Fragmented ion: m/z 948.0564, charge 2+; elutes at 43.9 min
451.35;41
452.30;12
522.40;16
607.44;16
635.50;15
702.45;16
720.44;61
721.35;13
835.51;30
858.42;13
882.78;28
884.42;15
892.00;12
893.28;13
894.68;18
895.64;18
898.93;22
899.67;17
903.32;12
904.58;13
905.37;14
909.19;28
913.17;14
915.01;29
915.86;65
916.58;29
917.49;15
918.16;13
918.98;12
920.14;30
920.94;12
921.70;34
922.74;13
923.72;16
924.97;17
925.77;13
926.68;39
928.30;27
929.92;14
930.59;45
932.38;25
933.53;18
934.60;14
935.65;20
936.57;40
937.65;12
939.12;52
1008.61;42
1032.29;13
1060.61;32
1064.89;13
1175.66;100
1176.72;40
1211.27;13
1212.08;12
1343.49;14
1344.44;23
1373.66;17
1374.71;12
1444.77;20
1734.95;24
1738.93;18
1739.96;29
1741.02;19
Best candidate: [+304.2071]-SQSLPGADSLLAK[+304.2071]
Probability correct: 0.99
Formula: C71[13C]14H145N17[15N]4O26; Calculated monoisotopic mass: 1894.1021 Da; Error: -2.0 ppm; Bond coverage: 6 of 12; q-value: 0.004; Protein: Transformation/transcription domain-associated protein (TRRAP, Q9Y4A5); Location: 2075-2087; Species: Homo sapiens; Order not fixed by the main ion series: S1-S3, P5-D8, S9-L10
Identified fragments: 451.35 = y1 | 522.40 = y2 | 635.50 = y3 | 835.51 = y5 | 1175.66 = y9 | 607.44 = b3 | 720.44 = b4 | 1060.61 = b8 | 1373.66 = b11 | 1444.77 = b12 | 702.45 = b4-18 | 939.12 = p-18(2+) | 452.30 = y1 M+1 | 721.35 = b4 M+1 | 1176.72 = y9 M+1 | 1374.71 = b11 M+1

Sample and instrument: The specimen is from Homo sapiens. Recorded for this sample: strain: HEK293T; material: cultured cells; extract: AHA-labelled newly synthesized proteins, streptavidin enrichment. The enzyme used for digestion was trypsin. How were the spectra acquired? On Orbitrap Fusion Lumos, using CID. Expect fragment mass errors of up to 0.5 m/z.